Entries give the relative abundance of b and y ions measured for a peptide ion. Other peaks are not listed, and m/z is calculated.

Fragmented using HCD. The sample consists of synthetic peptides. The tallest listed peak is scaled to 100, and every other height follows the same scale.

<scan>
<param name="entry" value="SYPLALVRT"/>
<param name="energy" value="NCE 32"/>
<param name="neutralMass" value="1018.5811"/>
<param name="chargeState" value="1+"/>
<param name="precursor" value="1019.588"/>
<mz>251.103 276.167 348.155 375.235 461.239 488.319 532.277 559.356 645.361 744.429 769.493 900.530</mz>
<intensity>25 23 52 19 25 10 97 13 58 18 34 100</intensity>
<assignment>"b2" "y2" "b3" "y3" "b4" "y4" "b5" "y5" "b6" "b7" "y7" "b8"</assignment>
</scan>

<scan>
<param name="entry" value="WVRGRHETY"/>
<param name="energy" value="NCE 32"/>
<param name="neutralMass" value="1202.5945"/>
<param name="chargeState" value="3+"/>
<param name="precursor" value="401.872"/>
<mz>182.081 283.129 328.193 396.722 461.244 509.265 511.768 655.379 762.353</mz>
<intensity>100 25 15 51 93 66 31 26 6</intensity>
<assignment>"y1" "y2" "b5(2+)" "b6(2+)" "b7(2+)" "y8(2+)" "b8(2+)" "b5" "y6"</assignment>
</scan>

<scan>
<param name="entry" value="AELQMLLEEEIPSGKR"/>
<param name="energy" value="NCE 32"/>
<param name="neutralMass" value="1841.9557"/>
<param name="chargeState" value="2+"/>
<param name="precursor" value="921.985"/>
<mz>175.119 201.087 314.171 442.230 447.267 544.320 573.270 657.404 686.354 701.374 765.403 786.447 799.438 821.945 915.489 928.481 1044.532 1157.616 1186.566 1270.700 1401.741 1529.799</mz>
<intensity>20 29 22 25 4 100 24 24 22 4 10 19 7 11 44 7 75 81 5 60 45 4</intensity>
<assignment>"y1" "b2" "b3" "b4" "y4" "y5" "b5" "y6" "b6" "y12(2+)" "y13(2+)" "y7" "b7" "y14(2+)" "y8" "b8" "y9" "y10" "b10" "y11" "y12" "y13"</assignment>
</scan>

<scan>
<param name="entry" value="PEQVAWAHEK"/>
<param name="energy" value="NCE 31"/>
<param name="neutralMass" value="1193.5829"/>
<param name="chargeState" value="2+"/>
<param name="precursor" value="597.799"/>
<mz>147.113 227.103 276.155 355.161 371.188 413.214 454.230 460.225 484.251 484.751 524.746 525.267 549.272 670.331 711.346 741.368 782.383 840.436 919.442 968.495 1048.485 1097.537</mz>
<intensity>9 85 15 100 2 41 26 10 43 5 12 18 8 47 7 94 8 59 7 60 5 36</intensity>
<assignment>"y1" "b2" "y2" "b3" "y6(2+)" "y3" "b4" "b8(2+)" "y4" "y8(2+)" "b9(2+)" "b5" "y9(2+)" "y5" "b6" "y6" "b7" "y7" "b8" "y8" "b9" "y9"</assignment>
</scan>

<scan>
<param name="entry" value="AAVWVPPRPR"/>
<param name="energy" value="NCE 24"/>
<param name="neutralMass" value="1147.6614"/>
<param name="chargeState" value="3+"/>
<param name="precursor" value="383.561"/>
<mz>143.081 175.119 242.150 272.172 311.693 361.227 428.229 454.267 503.801 525.326 539.319 622.378 721.447</mz>
<intensity>14 1 5 1 72 49 1 100 69 5 15 33 3</intensity>
<assignment>"b2" "y1" "b3" "y2" "y5(2+)" "y6(2+)" "b4" "y7(2+)" "y8(2+)" "y4" "y9(2+)" "y5" "y6"</assignment>
</scan>

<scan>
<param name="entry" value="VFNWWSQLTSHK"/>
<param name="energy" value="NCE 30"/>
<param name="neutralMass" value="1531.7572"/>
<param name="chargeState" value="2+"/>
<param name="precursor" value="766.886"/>
<mz>147.113 247.144 284.172 361.187 371.204 472.251 547.266 585.336 586.796 643.817 713.394 717.352 733.346 800.426 986.505 1172.585 1286.628</mz>
<intensity>5 39 15 46 17 22 10 17 10 20 10 17 3 92 100 41 31</intensity>
<assignment>"y1" "b2" "y2" "b3" "y3" "y4" "b4" "y5" "y9(2+)" "y10(2+)" "y6" "y11(2+)" "b5" "y7" "y8" "y9" "y10"</assignment>
</scan>

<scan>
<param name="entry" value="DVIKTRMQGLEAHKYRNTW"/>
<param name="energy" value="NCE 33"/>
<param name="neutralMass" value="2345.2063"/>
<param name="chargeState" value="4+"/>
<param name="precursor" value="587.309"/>
<mz>205.097 215.103 306.145 328.187 357.219 434.227 493.929 502.757 536.628 538.275 571.821 576.289 590.982 597.302 630.985 636.342 659.339 671.861 673.683 687.849 711.378 714.713 739.352 867.447 1004.506</mz>
<intensity>10 37 2 4 2 17 2 17 15 23 2 10 2 4 38 10 2 8 87 4 100 4 35 21 4</intensity>
<assignment>"y1" "b2" "y2" "b3" "b6(2+)" "y6(2+)" "b13(3+)" "y7(2+)" "b14(3+)" "y8(2+)" "b10(2+)" "y4" "b15(3+)" "y14(3+)" "y15(3+)" "b11(2+)" "y10(2+)" "b12(2+)" "y16(3+)" "y11(2+)" "y17(3+)" "b18(3+)" "y5" "y6" "y7"</assignment>
</scan>

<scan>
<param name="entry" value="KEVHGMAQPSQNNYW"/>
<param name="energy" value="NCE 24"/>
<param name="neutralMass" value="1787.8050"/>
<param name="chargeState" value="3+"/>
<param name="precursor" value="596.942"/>
<mz>205.097 341.671 357.213 368.160 377.189 441.219 489.745 494.272 533.261 597.290 654.312 682.334 711.333 753.371 792.865 881.430 908.390 1065.515</mz>
<intensity>69 1 2 18 4 47 3 5 6 22 17 3 77 7 100 19 5 1</intensity>
<assignment>"y1" "b6(2+)" "b3" "y2" "b7(2+)" "b8(2+)" "b9(2+)" "b4" "b10(2+)" "b11(2+)" "b12(2+)" "b6" "b13(2+)" "b7" "b14(2+)" "b8" "y7" "b10"</assignment>
</scan>

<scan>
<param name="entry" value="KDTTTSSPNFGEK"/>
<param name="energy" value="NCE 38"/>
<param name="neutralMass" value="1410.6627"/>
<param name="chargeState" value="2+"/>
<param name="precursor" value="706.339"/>
<mz>147.113 244.129 276.155 333.177 345.177 346.174 433.206 446.225 480.245 547.272 594.288 634.304 691.341 721.336 778.373 818.389 865.405 932.432 966.453 1067.500 1168.548 1265.564 1283.575</mz>
<intensity>28 36 9 39 17 2 2 6 47 3 12 4 100 11 29 1 30 10 26 15 14 4 13</intensity>
<assignment>"y1" "b2" "y2" "y3" "b3" "y6(2+)" "y8(2+)" "b4" "y4" "b5" "y5" "b6" "y6" "b7" "y7" "b8" "y8" "b9" "y9" "y10" "y11" "b12" "y12"</assignment>
</scan>